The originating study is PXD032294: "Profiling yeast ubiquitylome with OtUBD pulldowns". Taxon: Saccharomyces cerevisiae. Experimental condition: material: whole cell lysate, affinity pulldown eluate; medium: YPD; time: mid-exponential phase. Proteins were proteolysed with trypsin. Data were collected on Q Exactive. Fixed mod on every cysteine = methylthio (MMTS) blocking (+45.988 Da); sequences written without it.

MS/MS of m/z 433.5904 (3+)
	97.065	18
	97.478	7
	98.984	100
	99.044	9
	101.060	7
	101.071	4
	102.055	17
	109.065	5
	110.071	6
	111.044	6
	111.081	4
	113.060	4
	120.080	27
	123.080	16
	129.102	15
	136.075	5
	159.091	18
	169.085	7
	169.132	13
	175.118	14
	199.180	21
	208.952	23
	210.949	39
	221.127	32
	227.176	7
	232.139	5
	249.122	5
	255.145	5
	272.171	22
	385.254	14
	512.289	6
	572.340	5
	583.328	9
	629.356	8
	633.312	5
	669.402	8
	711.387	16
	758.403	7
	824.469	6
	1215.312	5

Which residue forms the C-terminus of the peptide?
Arginine, written R.

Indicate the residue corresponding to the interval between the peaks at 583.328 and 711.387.
It works out to 128.059, which fits glutamine (Q) (residue mass 128.059).

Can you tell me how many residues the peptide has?
Residues: 11.

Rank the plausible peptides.
TFLLLQAHLSR, 99%

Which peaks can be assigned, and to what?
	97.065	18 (?)
	97.478	7 (?)
	98.984	100 (?)
	99.044	9 (?)
	101.060	7 (?)
	101.071	4 (Q immonium)
	102.055	17 (?)
	109.065	5 (?)
	110.071	6 (H immonium)
	111.044	6 (?)
	111.081	4 (?)
	113.060	4 (?)
	120.080	27 (F immonium)
	123.080	16 (?)
	129.102	15 (?)
	136.075	5 (?)
	159.091	18 (?)
	169.085	7 (?)
	169.132	13 (?)
	175.118	14 (y1)
	199.180	21 (?)
	208.952	23 (?)
	210.949	39 (?)
	221.127	32 (a2)
	227.176	7 (?)
	232.139	5 (?)
	249.122	5 (b2)
	255.145	5 (?)
	272.171	22 (?)
	385.254	14 (?)
	512.289	6 (y4)
	572.340	5 (?)
	583.328	9 (y5)
	629.356	8 (?)
	633.312	5 (?)
	669.402	8 (?)
	711.387	16 (y6)
	758.403	7 (?)
	824.469	6 (y7)
	1215.312	5 (?)

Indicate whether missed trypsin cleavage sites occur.
Count: 0.

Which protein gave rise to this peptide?
RQC trigger complex helicase SLH1 (SLH1, P53327), residues 1712 to 1722.